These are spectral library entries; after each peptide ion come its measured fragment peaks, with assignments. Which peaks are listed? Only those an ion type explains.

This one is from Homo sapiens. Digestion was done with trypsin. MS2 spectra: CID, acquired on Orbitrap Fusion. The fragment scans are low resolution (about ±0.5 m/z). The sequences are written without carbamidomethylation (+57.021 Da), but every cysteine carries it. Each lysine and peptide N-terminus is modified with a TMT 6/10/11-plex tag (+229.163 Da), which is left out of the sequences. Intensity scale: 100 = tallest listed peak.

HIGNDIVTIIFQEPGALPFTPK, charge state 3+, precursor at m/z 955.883
[376.3, 3](y1) [473.3, 15](y2) [474.3, 3](y2 isotope) [574.5, 4](y3) [579.2, 28](y9^2) [597.0, 6](b9^2)
[653.7, 13](b10^2) [727.2, 4](b11^2) [791.3, 12](b12^2) [818.5, 71](y5) [819.5, 40](y5 isotope) [855.8, 100](b13^2)
[931.6, 9](y6) [932.7, 11](b15^2) [968.4, 13](b16^2) [978.6, 3](b7) [1002.7, 3](y7) [1003.7, 2](y7 isotope)
[1015.7, 2](b17-H2O^2) [1024.9, 97](b17^2) [1059.5, 2](y8) [1156.7, 34](y9) [1157.7, 26](y9 isotope) [1192.7, 3](b9)
[1193.7, 4](y20^2) [1285.8, 4](y10) [1305.8, 4](b10) [1413.9, 2](y11) [1710.0, 6](b13)
Reliability: 99%